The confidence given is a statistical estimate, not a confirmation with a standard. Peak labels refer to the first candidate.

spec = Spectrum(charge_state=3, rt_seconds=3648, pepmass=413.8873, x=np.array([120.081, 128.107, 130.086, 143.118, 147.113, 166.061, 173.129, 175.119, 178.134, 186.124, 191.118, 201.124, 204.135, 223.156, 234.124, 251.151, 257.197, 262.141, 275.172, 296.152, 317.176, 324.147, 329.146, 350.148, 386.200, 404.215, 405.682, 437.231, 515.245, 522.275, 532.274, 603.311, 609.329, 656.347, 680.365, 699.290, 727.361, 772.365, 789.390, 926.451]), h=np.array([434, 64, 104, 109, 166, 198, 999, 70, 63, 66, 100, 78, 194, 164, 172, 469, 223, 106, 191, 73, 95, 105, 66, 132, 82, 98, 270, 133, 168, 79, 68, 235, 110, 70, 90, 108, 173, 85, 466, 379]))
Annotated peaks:
147.113	y_1
204.135	y_2
275.172	y_3
404.215	y_4
532.274	y_5
603.311	y_6
789.390	y_7
926.451	y_8
201.124	b_2
130.086	y_1-NH3
186.124	y_2-H2O
386.200	y_4-H2O
515.245	y_5-NH3
772.365	y_7-NH3
173.129	a_2
223.156	int LH-CO
251.151	int LH
296.152	int HW-CO
324.147	int HW
329.146	int AQE
437.231	int LHW
Possible sequences: {"SILHWAQEAGK": "99%"}
Elemental formula: C56H86N16O16
Explained intensity: 62%
Backbone bonds with an ion: 9 of 10
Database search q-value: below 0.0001
Protein: alkaline phosphatase (g.32916, A0A1B6H2P8)
Location: 178-188
Precursor neutral mass: 1238.640 Da
Order not fixed by the main ion series: S1-I2

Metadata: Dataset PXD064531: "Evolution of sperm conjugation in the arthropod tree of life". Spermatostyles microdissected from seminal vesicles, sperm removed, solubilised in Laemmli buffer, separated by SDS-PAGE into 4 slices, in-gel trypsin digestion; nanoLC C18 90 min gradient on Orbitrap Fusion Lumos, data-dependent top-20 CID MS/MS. Experimental condition: organism: Cuerna striata; material: spermatostyles (pooled from several males); extract: SDS-PAGE gel slice, in-gel tryptic digest; fraction: gel slice 3. Proteins were subjected to digestion with trypsin. Source instrument: Orbitrap Fusion Lumos.